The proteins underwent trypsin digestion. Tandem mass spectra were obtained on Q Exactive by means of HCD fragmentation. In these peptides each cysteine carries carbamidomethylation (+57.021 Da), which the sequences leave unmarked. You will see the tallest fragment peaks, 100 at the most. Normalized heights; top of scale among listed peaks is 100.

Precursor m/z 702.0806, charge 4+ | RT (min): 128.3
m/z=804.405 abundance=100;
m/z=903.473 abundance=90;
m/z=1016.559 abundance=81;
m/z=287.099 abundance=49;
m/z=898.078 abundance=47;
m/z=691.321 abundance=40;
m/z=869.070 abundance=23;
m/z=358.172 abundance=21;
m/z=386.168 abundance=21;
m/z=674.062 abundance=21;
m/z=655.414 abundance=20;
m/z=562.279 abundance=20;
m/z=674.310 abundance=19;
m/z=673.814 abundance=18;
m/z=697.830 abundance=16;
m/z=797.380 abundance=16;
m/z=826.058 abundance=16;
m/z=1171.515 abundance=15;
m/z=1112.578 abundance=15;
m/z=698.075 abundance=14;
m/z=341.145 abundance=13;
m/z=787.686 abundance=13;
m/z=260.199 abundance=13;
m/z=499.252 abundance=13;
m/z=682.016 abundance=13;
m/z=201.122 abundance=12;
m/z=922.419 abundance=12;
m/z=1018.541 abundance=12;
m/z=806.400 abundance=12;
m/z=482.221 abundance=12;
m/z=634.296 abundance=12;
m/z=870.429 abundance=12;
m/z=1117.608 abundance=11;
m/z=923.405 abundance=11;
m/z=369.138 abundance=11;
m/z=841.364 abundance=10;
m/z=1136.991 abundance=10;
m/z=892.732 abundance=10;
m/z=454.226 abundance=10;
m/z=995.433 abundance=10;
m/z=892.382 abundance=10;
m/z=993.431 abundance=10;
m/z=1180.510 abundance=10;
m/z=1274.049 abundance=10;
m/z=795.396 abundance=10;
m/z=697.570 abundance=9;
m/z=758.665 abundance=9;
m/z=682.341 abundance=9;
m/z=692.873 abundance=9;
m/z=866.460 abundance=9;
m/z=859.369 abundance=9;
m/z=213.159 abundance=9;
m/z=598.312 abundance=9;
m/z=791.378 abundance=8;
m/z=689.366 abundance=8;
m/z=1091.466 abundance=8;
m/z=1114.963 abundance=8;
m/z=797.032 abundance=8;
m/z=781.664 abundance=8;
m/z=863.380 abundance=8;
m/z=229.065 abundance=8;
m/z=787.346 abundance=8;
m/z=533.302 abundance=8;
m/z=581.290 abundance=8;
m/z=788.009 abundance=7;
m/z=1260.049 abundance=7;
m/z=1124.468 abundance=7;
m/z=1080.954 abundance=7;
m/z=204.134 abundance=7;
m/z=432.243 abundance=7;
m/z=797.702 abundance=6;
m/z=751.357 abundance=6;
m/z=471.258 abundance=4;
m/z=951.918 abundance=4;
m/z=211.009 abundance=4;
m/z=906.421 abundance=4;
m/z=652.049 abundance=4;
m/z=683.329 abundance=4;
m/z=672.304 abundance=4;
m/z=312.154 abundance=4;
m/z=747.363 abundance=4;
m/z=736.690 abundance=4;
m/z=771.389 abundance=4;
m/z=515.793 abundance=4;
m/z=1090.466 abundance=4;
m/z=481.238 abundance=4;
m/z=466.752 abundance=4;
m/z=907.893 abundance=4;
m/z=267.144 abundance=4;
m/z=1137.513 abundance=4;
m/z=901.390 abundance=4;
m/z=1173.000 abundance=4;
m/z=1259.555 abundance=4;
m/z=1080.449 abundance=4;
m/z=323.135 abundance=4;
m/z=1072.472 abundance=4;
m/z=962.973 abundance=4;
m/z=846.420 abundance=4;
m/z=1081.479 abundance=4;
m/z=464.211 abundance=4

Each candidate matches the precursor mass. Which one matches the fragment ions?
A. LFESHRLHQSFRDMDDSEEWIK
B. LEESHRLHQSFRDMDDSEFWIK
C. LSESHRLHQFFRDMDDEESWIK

C
Matched ions (b and y): 7 for A, 4 for B and 17 for C.

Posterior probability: 0.99
Fragment ions: b2 = 201.122 | y2 = 260.199 | b3-H2O = 312.154 | y4 = 533.302 | y20++++ = 652.049 | b16+++ = 672.304 | b11-NH3++ = 683.329 | prec-H2O++++ = 697.570 | prec-NH3++++ = 697.830 | prec-NH3++++ isotope = 698.075 | y17+++ = 751.357 | b19+++ = 787.346 | b19+++ isotope = 787.686 | y6 = 791.378 | y18+++ = 797.032 | b7-NH3 = 806.400 | y19+++ = 826.058 | y13++ = 859.369 | y20+++ = 869.070 | y21+++ = 898.078 | y7 = 906.421 | y14++ = 923.405 | b17++ = 1072.472 | b18++ = 1136.991 | b19-H2O++ = 1171.515 | b19++ = 1180.510